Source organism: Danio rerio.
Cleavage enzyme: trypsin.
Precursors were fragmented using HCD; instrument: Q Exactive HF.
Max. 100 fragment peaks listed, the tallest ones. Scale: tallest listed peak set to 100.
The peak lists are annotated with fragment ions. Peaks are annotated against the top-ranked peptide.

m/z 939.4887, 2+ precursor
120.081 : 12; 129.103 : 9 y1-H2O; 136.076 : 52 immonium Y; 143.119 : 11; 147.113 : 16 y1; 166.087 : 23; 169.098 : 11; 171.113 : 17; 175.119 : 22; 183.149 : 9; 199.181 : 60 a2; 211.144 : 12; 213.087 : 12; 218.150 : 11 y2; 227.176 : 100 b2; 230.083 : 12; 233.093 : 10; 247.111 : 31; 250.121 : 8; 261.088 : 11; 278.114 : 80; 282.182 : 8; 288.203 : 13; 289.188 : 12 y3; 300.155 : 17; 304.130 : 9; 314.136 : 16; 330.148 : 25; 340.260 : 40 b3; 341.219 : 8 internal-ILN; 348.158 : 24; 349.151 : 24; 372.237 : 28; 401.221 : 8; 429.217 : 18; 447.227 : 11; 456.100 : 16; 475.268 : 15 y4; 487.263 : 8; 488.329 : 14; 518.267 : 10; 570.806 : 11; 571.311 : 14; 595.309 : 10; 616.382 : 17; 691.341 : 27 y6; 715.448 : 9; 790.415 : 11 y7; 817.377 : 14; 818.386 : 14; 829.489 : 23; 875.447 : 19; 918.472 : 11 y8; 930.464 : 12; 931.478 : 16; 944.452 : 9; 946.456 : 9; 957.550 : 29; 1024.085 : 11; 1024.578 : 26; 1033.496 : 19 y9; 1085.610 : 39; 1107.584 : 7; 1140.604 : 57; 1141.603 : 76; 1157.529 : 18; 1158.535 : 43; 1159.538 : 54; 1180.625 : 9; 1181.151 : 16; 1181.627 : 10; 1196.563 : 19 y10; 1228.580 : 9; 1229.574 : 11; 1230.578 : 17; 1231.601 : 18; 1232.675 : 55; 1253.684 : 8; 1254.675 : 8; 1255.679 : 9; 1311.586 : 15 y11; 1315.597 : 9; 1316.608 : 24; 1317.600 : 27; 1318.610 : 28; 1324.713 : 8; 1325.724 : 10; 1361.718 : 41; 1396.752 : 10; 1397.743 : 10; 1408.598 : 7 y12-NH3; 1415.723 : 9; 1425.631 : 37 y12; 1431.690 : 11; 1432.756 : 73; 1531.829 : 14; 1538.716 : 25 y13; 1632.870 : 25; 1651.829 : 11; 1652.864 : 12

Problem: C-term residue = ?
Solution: Lysine, written K.

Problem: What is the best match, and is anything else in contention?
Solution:
- LIILNDYDQVSEWAAK (confidence 0.99)